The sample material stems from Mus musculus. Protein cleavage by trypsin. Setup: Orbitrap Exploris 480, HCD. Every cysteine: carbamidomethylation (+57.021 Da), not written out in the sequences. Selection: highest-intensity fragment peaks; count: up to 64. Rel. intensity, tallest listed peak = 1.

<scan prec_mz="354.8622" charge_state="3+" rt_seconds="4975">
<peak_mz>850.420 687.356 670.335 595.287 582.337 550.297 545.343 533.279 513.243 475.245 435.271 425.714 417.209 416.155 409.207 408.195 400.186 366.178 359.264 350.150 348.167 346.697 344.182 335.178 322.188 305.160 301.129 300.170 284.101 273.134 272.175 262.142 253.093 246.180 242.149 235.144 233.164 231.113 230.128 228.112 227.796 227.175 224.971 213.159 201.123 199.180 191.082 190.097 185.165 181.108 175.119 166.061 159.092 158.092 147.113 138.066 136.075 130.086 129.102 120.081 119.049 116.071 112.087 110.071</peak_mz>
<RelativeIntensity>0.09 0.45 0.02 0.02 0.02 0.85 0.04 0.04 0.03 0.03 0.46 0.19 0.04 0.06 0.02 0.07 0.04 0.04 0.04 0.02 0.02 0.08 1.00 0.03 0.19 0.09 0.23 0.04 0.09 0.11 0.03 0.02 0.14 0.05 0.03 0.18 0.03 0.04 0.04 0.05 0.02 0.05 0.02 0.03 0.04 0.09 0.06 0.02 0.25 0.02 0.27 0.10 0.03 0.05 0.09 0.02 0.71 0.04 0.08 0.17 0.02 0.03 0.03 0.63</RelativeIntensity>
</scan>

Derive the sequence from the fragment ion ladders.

The precursor ion at m/z 354.8622 carries charge 3+, so its neutral mass is 1061.565 Da.

y series, C-terminal end first, starting from the mass of water plus a proton (19.018):
y1 175.119: +156.101 = R
y2 322.188: +147.069 = F
y3 435.271: +113.083 = L/I
y4 550.297: +115.026 = D
y5 687.356: +137.059 = H
y6 850.420: +163.064 = Y
How far from the last y ion to MH+? 212.15 = possibly L/I + V

Result: (212.15 Da)YHDLFR, incomplete where a mass is shown. I and L are not distinguished.

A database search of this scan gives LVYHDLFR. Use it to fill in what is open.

212.15 Da is LV, whose residues add up to 212.152.
The whole peptide comes to 1061.566 Da, against 1061.565 measured.

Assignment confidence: very strong
Fragment ions: {"110.071": "Imm-H", "112.087": "Imm-R-NH3", "120.081": "Imm-F", "136.075": "Imm-Y", "158.092": "y1-NH3", "175.119": "y1", "185.165": "a2", "213.159": "b2", "253.093": "internal HD", "273.134": "internal YH-CO", "301.129": "internal YH", "305.160": "y2-NH3", "322.188": "y2", "335.178": "y5-H2O(2+)", "344.182": "y5(2+)", "366.178": "internal HDL", "416.155": "internal YHD", "425.714": "y6(2+)", "435.271": "y3", "475.245": "y7(2+)", "513.243": "internal HDLF", "550.297": "y4", "670.335": "y5-NH3", "687.356": "y5", "850.420": "y6"}